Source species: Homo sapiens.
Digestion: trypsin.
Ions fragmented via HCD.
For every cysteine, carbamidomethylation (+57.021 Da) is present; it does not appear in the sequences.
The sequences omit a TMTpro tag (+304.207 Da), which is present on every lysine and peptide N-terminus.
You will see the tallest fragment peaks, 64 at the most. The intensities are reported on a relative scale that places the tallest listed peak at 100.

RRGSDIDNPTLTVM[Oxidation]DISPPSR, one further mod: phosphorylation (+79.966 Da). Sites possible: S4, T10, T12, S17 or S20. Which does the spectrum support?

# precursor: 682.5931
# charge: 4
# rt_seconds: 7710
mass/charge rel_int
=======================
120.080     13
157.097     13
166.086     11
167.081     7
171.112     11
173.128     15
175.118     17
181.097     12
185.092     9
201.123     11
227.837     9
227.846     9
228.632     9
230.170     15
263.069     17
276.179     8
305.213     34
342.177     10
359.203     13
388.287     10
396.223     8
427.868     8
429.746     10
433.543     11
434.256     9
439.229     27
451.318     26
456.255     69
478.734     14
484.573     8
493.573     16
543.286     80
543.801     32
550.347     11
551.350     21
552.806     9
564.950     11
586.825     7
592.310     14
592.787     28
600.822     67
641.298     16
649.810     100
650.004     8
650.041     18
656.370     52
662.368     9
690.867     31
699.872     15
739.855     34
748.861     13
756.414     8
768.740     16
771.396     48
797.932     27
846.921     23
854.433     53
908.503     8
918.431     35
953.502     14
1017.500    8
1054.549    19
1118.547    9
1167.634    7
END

RRGS[Phospho]DIDNPTLTVM[Oxidation]DISPPSR, modified at S4. The ions b5++ at 478.734, b7++ at 592.787 and b8++ at 649.810 fit S4 and not T10. Evidence: b5++ at 478.734, b7++ at 592.787 and b8++ at 649.810. Fits S4. Does not fit T12. ion(s): y5 at 543.286, b8++ at 649.810 and y6 at 656.370 | fits: S4 | does not fit: S17.

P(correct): 99%
Peak labels:
| m/z | ion |
|---|---|
| 157.097 | internal SP-CO |
| 167.081 | internal SP-H2O |
| 173.128 | internal TV-CO |
| 175.118 | y1 |
| 185.092 | internal SP |
| 201.123 | internal TV |
| 228.632 | y4++ |
| 263.069 | internal M[Oxidation]D |
| 305.213 | cleaved tag |
| 342.177 | y3-NH3 |
| 359.203 | y3 |
| 429.746 | b5-H3PO4++ |
| 433.543 | b8+++ |
| 439.229 | y4-NH3 |
| 456.255 | y4 |
| 478.734 | b5++ |
| 543.286 | y5 |
| 543.801 | b7-H3PO4++ |
| 592.787 | b7++ |
| 600.822 | b8-H3PO4++ |
| 641.298 | b8-NH3++ |
| 649.810 | b8++ |
| 656.370 | y6 |
| 699.872 | b10-H3PO4++ |
| 739.855 | b10-H2O++ |
| 748.861 | b10++ |
| 756.414 | b11-H3PO4++ |
| 771.396 | y7 |
| 846.921 | b12-H2O++ |
| 854.433 | y8-CH4SO |
| 918.431 | y8 |
| 953.502 | y9-CH4SO |
| 1017.500 | y9 |
| 1054.549 | y10-CH4SO |
| 1118.547 | y10 |
| 1167.634 | y11-CH4SO |